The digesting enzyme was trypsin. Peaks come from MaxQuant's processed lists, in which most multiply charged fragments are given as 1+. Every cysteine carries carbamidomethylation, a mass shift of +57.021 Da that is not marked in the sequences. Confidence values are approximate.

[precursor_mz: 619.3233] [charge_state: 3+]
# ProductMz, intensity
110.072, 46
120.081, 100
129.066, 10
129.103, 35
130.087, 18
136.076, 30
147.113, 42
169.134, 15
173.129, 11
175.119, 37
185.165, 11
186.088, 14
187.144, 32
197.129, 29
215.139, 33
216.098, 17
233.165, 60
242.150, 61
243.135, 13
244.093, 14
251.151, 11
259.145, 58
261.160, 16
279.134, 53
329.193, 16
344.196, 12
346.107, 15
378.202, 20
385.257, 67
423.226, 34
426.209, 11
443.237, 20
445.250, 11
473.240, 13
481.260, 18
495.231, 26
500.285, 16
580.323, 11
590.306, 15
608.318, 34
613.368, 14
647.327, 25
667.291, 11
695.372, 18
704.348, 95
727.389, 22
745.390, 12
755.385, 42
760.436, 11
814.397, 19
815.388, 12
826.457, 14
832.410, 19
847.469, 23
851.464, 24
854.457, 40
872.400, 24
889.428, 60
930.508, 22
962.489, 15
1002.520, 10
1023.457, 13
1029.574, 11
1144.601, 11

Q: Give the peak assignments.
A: 110.072 [imm(H)]; 120.081 [imm(F)]; 175.119 [y1]; 329.193 [y3]; 426.209 [y4-NH3]; 443.237 [y4]; 495.231 [b4]; 580.323 [a5]; 590.306 [y5]; 608.318 [b5]; 647.327 [y6]; 704.348 [y7]; 727.389 [a6]; 755.385 [b6]; 815.388 [y8-NH3]; 826.457 [a7]; 832.410 [y8]; 854.457 [b7]; 872.400 [y9-NH3]; 889.428 [y9]; 1002.520 [y10]

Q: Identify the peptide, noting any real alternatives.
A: TQQHIFVLGQGGFNGPR (99%)

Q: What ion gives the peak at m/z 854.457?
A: The ion at m/z 854.457 is b7, corresponding to the first 7 residues (TQQHIFV), charge 1+.